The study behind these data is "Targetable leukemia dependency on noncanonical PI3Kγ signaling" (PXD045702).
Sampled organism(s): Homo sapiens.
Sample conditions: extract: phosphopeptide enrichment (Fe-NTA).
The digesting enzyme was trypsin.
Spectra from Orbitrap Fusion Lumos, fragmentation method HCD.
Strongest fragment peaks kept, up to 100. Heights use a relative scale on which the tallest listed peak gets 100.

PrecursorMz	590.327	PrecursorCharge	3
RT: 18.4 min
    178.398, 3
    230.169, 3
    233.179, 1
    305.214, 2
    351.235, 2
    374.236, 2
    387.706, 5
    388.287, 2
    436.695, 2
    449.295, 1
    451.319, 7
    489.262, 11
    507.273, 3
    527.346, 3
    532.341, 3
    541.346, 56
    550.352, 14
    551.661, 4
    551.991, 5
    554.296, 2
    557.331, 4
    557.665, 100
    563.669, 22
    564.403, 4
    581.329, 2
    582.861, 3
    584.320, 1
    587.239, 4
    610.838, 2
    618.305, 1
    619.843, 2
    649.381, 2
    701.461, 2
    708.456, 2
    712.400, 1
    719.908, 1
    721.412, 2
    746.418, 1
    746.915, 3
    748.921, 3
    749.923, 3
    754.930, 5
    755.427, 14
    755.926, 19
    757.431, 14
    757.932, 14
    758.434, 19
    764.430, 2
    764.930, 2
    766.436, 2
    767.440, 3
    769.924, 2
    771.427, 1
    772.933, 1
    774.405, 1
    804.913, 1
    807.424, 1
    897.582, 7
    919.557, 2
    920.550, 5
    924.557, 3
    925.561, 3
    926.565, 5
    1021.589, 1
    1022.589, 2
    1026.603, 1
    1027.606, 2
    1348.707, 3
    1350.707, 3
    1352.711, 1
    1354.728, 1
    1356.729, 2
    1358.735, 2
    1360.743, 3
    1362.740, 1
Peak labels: {"whole tag": 305.214, "y3(2+)": 351.235, "b4-98(2+)": 387.706, "b4(2+)": 436.695, "y5(2+)": 449.295, "y1": 451.319, "b2-98": 489.262, "y6(2+)": 527.346, "b7-98(2+)": 554.296, "precursor-98(3+)": 557.665, "y2": 564.403, "y7-18(2+)": 582.861, "precursor-18(3+)": 584.320, "b2": 587.239, "b8-98(2+)": 610.838, "b3-98": 618.305, "y8(2+)": 649.381, "y3": 701.461, "b4-98": 774.405, "y5": 897.582}
Shortlist:
- (+304.21)-S(+79.97)DERPVHIK(+304.21)	very strong
Intensity explained: 36% | Bonds covered: 7 of 8 | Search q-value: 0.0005 | Precursor neutral mass: 1767.959 Da | Stretches of unproven order: P5-V6